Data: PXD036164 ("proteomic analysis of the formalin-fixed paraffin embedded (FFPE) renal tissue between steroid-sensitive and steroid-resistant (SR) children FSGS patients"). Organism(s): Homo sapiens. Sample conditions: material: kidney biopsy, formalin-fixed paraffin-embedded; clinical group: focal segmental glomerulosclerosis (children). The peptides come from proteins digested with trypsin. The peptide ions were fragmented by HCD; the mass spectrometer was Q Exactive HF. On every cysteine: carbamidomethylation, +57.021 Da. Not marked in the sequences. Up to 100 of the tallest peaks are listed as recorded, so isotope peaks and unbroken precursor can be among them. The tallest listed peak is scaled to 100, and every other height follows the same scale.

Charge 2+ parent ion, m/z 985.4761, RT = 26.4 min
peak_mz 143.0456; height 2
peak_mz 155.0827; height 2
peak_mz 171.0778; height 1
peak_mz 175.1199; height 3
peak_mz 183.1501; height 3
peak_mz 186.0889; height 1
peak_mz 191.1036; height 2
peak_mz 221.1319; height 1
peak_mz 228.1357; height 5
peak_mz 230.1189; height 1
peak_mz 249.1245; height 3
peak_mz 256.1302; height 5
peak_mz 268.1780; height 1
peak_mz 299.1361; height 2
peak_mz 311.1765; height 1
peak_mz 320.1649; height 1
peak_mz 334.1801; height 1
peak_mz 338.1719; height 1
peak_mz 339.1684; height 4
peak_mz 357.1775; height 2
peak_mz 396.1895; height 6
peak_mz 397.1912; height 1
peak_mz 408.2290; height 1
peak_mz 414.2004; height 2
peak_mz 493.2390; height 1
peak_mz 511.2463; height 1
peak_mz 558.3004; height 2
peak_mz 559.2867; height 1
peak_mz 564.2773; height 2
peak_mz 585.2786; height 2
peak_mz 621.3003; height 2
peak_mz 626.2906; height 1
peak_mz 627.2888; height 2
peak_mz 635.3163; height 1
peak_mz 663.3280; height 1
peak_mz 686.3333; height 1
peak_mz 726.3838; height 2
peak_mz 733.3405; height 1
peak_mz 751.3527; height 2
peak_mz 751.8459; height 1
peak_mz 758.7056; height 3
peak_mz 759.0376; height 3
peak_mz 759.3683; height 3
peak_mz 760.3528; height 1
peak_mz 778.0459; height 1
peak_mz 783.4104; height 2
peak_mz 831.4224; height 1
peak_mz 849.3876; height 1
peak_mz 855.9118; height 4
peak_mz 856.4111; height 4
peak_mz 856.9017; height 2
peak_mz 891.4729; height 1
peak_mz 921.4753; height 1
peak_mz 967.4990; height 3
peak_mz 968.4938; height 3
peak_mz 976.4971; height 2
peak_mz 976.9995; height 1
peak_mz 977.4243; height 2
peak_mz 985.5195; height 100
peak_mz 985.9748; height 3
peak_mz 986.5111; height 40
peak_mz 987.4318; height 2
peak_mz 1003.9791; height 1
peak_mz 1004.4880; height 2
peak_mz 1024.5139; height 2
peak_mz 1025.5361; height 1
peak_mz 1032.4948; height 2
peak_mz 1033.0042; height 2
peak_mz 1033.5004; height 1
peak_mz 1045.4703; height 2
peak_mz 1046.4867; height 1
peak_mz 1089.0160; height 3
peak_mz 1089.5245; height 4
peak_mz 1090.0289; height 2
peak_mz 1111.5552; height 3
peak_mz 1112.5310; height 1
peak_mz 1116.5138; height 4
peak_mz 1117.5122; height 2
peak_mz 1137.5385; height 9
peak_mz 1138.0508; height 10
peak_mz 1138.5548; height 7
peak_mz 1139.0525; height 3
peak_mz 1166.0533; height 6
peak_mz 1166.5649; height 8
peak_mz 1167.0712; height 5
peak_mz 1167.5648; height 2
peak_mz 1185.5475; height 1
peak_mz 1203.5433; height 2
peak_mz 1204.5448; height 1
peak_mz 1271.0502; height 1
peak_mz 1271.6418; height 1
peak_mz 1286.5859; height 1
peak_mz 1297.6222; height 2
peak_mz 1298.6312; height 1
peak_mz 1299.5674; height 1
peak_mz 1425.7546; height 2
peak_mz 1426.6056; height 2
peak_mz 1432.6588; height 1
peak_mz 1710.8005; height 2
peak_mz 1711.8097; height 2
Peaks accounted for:
191.10: y2 +TA
338.17: y3 +F
186.09: b2 +GQ
585.28: b5 +YVH
686.33: b6 +T
1045.47: b11
1116.51: b12 +A
1203.54: b13 +S
1432.66: b15 +TQ
760.35: b16(2+) +S
320.16: y3-H2O
1185.55: b13-H2O
1286.59: b14-H2O
751.35: b16-H2O(2+)
1117.51: b12 isotope
1204.54: b13 isotope
Candidate peptides: {"GQYVHTGSSGAASTQSLFTA": "highly likely"}
PTMs: none
Precursor error: +10.1 ppm
Bonds covered: 10 of 19
Taxon: Homo sapiens
Measured neutral mass: 1968.938 Da
Specificity: one end was not made by the enzyme
Residues whose order the peaks leave open: G1-Q2, Y3-H5, G7-A11, T14-Q15, T19-A20